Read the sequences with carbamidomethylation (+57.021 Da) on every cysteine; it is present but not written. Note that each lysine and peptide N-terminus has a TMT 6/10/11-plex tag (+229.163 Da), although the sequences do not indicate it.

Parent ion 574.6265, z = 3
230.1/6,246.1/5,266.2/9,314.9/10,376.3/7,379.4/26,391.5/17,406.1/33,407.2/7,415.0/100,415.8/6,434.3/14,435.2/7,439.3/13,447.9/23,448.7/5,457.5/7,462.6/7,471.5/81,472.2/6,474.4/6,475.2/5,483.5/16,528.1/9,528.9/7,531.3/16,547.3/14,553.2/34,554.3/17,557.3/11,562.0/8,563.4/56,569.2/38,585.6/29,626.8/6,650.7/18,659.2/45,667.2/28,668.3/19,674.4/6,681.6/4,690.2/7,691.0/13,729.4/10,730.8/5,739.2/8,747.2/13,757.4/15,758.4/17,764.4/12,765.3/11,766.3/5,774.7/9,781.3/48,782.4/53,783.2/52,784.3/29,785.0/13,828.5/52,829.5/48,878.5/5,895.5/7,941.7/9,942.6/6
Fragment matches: 246.1 -> y2, 391.5 -> y6++, 406.1 -> y3, 407.2 -> y3 isotope, 415.0 -> b6++, 434.3 -> b2, 447.9 -> y7++, 471.5 -> b7++, 483.5 -> y8++, 531.3 -> b3, 553.2 -> y4, 585.6 -> b9++, 659.2 -> b10++, 667.2 -> y5, 729.4 -> a5, 757.4 -> b5, 764.4 -> y6-NH3, 774.7 -> b12++, 781.3 -> y6, 828.5 -> b6, 941.7 -> b7, 942.6 -> b7 isotope
Hits:
1. GFPPEAINNFCAR [99%]
Mods: only the fixed ones
Molecular formula: C74[13C]4H117N20[15N]O21S
Explained intensity: 50%
Bonds covered: 10 of 12
Protein: Glutamine--tRNA ligase (QARS1, P47897)
Residues: 526-538
Taxon: Homo sapiens

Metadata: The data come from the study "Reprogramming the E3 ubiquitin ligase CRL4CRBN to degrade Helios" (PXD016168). The sample derives from Homo sapiens. Proteins were digested with trypsin. The measurements used Orbitrap Fusion Lumos as the mass spectrometer and CID for fragmentation. Fragment masses are of low resolution, good to about 0.5 m/z.